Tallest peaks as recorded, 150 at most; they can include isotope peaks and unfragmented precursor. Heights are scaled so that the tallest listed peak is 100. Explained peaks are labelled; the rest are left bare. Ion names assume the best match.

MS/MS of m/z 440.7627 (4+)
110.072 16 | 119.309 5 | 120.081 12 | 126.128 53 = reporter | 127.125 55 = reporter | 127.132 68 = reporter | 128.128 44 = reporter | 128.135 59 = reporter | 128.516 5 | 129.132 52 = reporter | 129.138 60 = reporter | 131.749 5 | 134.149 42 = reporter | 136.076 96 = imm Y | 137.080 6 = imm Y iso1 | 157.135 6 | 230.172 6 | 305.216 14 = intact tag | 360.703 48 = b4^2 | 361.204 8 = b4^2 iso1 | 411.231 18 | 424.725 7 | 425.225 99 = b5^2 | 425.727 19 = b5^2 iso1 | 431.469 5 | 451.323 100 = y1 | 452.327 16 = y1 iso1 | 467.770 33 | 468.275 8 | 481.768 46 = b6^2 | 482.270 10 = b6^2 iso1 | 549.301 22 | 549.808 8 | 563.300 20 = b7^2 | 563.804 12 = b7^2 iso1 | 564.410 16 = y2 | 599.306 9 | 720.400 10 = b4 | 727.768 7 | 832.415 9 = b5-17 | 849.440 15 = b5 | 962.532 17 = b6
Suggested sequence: [TMTpro]-RGSDELYAIK[TMTpro] (prob. 0.99)
Modified residues: a TMTpro tag on the N-terminus and a TMTpro tag on K10; Molecular formula: C66[13C]14H132N16[15N]4O23; Calculated monoisotopic mass: 1759.0125 Da; Precursor mass error: +5.2 ppm; Matched intensity: 85%; Protein match: Protein kinase C gamma type (Prkcg, P63318); Taxon: Mus musculus; Neutral mass: 1759.022 Da; Order taken from the database: R1-D4

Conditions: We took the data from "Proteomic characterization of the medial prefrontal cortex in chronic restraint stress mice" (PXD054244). This sample is of Mus musculus origin. The sample: material: medial prefrontal cortex. Proteolysis was carried out with trypsin. Acquired on Orbitrap Fusion Lumos.